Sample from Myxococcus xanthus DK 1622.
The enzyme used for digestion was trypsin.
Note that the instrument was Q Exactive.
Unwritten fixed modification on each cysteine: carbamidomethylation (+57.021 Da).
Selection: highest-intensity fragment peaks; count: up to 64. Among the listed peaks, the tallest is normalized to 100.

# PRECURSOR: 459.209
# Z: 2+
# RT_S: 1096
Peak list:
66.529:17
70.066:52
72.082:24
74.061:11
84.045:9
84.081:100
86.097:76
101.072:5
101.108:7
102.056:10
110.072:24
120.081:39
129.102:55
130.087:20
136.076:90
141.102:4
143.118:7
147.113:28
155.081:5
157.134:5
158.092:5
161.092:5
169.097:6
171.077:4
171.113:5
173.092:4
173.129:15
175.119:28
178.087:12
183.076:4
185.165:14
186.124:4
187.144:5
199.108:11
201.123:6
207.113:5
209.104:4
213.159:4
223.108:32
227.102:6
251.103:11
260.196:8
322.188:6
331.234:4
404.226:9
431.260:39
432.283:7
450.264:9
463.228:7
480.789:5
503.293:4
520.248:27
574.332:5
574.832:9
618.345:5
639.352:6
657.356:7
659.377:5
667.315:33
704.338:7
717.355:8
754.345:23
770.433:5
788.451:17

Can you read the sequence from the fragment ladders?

The 2+ precursor at m/z 459.209 corresponds to a neutral mass of 916.403 Da.

The y ions, taken from the C-terminus, build up from water plus a proton (19.018):
y1 175.119: +156.101 = R
y? 463.228: +288.109 = a mass that would fit C(+57.02) + K, or C(+57.02) + Q
y? 520.248: +57.020 = G
y? 667.315: +147.067 = F
y? 754.345: +87.030 = S
The last y ion falls 163.07 short of MH+, which corresponds to Y

Together the steps give YSFG[gap 288.109]R, with each open stretch written as its mass.

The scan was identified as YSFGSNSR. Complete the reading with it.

The gap of 288.109 is SNS, calculated 288.107.
The peptide's calculated mass is 916.404 Da.

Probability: 99%
Matched peaks: immonium Y (136.076); immonium F (120.081); y6 (667.315); a2 (223.108); y1 (175.119); y5 (520.248); y7 (754.345); b2 (251.103); y4 (463.228); y1-NH3 (158.092)
Probable co-eluting peptide: KGLADTALK [z=2] - y1 (147.113); b2 (186.124); y2 (260.196); y3 (331.234); y4 (432.283); y6 (618.345); b7 (657.356); y8 (788.451)